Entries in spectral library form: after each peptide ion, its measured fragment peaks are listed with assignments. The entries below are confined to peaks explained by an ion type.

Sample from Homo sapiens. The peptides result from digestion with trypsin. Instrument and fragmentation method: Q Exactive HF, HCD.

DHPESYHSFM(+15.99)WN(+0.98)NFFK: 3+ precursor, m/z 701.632
147.113 16 y1
159.092 7 imm. W
225.099 32 a2
235.083 12 b2-H2O
253.094 100 b2
294.182 12 y2
314.137 6 internal PES
433.676 5 b7^2
441.251 6 y3
477.199 6 internal PESY
555.294 14 y4
614.259 9 internal PESYH
670.322 19 y5
711.270 10 b6-H2O
856.394 11 y6
893.901 11 y14-CH4SO^2
894.398 16 y14-CH4SO^2 13C
925.896 15 y14^2
926.395 23 y14^2 13C
939.436 7 y7-CH4SO
1086.505 7 y8-CH4SO
1150.498 5 y8
1237.543 6 y9
1238.542 7 y9 13C
Probability: 0.90